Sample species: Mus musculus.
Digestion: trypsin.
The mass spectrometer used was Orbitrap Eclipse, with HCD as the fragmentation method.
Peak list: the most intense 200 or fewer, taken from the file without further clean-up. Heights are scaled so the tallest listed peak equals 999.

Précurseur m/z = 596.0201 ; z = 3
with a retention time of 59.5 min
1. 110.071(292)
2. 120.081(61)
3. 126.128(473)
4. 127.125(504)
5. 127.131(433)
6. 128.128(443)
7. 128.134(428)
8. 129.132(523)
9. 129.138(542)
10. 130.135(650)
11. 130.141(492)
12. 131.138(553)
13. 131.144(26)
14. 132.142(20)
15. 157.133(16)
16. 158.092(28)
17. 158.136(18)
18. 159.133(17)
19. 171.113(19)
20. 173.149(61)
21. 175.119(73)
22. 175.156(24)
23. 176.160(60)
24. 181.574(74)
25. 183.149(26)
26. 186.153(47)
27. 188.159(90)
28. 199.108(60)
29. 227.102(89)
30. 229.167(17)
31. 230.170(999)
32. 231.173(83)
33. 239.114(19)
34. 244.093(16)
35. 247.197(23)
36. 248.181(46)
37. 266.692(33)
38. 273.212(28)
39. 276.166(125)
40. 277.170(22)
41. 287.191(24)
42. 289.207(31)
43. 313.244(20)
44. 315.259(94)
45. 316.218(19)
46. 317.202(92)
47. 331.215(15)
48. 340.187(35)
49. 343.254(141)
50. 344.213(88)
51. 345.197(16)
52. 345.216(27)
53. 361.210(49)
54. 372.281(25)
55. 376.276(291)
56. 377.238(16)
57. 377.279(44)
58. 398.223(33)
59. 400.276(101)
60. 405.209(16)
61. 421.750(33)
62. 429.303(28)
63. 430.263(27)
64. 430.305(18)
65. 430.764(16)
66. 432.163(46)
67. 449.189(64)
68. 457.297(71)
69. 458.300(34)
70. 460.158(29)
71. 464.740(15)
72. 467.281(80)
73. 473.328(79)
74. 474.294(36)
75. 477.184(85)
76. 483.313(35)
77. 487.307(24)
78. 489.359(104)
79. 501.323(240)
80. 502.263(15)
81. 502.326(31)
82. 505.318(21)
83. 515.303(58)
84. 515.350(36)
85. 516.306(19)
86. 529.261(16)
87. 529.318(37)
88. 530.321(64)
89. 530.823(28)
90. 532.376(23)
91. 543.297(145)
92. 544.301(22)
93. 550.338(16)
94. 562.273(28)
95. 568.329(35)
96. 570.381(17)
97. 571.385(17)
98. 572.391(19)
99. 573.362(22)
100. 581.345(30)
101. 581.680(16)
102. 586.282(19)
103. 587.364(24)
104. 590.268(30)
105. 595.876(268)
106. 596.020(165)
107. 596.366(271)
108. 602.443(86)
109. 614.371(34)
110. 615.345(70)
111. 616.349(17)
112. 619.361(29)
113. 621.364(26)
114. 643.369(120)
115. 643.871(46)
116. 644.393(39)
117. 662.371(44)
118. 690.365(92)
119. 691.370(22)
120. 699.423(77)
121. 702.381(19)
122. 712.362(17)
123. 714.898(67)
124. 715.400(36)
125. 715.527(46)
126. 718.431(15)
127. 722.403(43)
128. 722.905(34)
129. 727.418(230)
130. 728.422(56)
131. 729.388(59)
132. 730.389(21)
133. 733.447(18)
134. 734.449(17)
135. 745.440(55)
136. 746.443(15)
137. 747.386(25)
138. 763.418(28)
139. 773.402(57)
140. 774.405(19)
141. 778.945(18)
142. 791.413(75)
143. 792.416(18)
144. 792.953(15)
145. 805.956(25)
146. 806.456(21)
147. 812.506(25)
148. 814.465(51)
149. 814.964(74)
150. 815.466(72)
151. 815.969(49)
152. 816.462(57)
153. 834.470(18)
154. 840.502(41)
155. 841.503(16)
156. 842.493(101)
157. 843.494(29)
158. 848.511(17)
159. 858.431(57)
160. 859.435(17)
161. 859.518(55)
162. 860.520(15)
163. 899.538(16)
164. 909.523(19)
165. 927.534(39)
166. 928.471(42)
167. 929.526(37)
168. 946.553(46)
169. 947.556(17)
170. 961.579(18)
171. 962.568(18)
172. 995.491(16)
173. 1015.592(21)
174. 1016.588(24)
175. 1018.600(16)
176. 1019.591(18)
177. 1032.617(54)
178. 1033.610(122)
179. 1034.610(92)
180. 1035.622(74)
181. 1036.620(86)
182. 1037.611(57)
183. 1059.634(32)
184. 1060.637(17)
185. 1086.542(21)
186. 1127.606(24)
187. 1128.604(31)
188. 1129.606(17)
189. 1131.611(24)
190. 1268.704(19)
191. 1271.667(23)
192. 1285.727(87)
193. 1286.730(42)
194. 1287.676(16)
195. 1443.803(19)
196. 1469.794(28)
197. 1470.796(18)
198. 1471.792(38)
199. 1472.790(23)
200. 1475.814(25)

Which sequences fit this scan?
{"[TMT6plex]-LGTPELSPTERK[TMT6plex]": "99%"}

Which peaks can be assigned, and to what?
  230.17 intact tag
  130.14 reporter ion
  131.14 reporter ion
  129.14 reporter ion
  129.13 reporter ion
  127.13 reporter ion
  130.14 reporter ion
  126.13 reporter ion
  128.13 reporter ion
  127.13 reporter ion
  128.13 reporter ion
  376.28 y1
  501.32 b3
  727.42 b5
  596.02 precursor^3
  343.25 b1
  643.37 y9^2
  400.28 b2
  842.49 y5-NH3
  315.26 a1
  1285.73 y9
  231.17 intact tag iso1
  473.33 a3
  699.42 a5
  530.32 y7^2
  728.42 b5 iso1
  745.44 y4-NH3
  859.52 y5
  946.55 y6
  643.87 y9^2 iso1
  377.28 y1 iso1
  722.40 y11^2
  1286.73 y9 iso1
  840.50 b6
  927.53 b7
  644.39 y3-NH3
  929.53 y6-NH3
  515.35 y2-NH3
  483.31 b3-H2O
  340.19 PEL internal
  722.91 y11^2 iso1
  421.75 y5-NH3^2
  266.69 y2^2
  1059.63 y7
  502.33 b3 iso1
  843.49 y5-NH3 iso1
  530.82 y7^2 iso1
  430.26 y5^2
  131.14 reporter ion
  372.28 a2
  812.51 a6
  532.38 y2
  132.14 reporter ion iso1
  1268.70 y9-NH3
  909.52 b7-H2O
  1443.80 y11
  1060.64 y7 iso1
  947.56 y6 iso1
  841.50 b6 iso1
  899.54 a7
  430.76 y5^2 iso1
  746.44 y4-NH3 iso1
  331.22 y3^2
  860.52 y5 iso1
Further peaks fit a co-eluting peptide: [TMT6plex]-SPEFTHENPLETR [z=3] - y1 175.12, y2 276.17, y3 405.21, b3 543.30, y5 615.35, b4 690.37, y6 729.39, b5 791.41, y7 858.43, b6 928.47, y8 995.49